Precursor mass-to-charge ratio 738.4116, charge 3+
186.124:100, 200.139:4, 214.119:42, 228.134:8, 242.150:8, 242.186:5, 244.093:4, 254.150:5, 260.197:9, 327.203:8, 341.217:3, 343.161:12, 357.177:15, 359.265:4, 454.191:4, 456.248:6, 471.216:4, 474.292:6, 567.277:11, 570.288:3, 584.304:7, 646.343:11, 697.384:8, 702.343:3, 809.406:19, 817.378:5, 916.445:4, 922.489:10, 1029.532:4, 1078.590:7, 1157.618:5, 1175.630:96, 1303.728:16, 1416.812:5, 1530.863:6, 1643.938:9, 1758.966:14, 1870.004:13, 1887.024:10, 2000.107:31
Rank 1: [Carbamidomethyl]-GVLQDLNLKPGVIYGDDVLK
Posterior probability: 70%
Also possible: none found
Annotated peaks: [(186.12, "a2"), (200.14, "internal LN-CO"), (214.12, "b2"), (228.13, "internal LN"), (242.15, "internal LQ"), (242.19, "y2-H2O"), (244.09, "internal QD"), (254.15, "internal PGV"), (260.20, "y2"), (327.20, "b3"), (341.22, "internal VLQ"), (343.16, "internal DLN"), (357.18, "internal LQD"), (359.27, "y3"), (456.25, "internal VLQD"), (474.29, "y4"), (570.29, "b5"), (646.34, "y6"), (809.41, "y7"), (922.49, "y8"), (1157.62, "y11-H2O"), (1175.63, "y11"), (1303.73, "y12"), (1416.81, "y13"), (1530.86, "y14"), (1643.94, "y15"), (1758.97, "y16"), (1870.00, "y17-NH3"), (1887.02, "y17"), (2000.11, "y18")]

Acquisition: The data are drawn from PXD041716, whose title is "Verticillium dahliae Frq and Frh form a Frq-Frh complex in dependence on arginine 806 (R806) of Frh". The sample analysed here came from Verticillium dahliae JR2. Digestion was done with trypsin. The mass spectrometer was Q Exactive HF. The peak lists were processed by MaxQuant, which moves fragments of known charge to their 1+ m/z.